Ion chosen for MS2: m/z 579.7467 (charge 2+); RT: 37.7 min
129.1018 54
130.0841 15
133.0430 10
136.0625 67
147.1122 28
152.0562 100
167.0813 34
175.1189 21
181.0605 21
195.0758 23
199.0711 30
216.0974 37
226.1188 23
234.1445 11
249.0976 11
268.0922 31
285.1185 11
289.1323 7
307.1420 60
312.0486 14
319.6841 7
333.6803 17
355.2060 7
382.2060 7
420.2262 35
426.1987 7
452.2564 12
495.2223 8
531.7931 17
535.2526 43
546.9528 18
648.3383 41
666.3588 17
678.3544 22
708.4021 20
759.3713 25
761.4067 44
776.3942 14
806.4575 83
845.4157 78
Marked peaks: 129.1018 [y1-H2O] | 130.0841 [y1-NH3] | 133.0430 [imm C(cam)] | 147.1122 [y1] | 199.0711 [b2-NH3] | 216.0974 [b2] | 285.1185 [b3-H3PO4] | 289.1323 [y2-H2O] | 307.1420 [y2] | 420.2262 [y3] | 535.2526 [y4] | 648.3383 [y5] | 759.3713 [y6-NH3] | 776.3942 [y6] | 845.4157 [y7-H3PO4]
First choice: SQS(+79.97)QLDLC(+57.02)K
Conf.: 99%
Calculated monoisotopic mass: 1157.4788 Da
Matched intensity: 43%

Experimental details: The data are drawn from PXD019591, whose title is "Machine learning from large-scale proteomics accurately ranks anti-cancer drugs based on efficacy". Origin (species): Homo sapiens. Sample conditions: material: cancer cell line. For digestion, trypsin was used. The instrument used was Q Exactive Plus.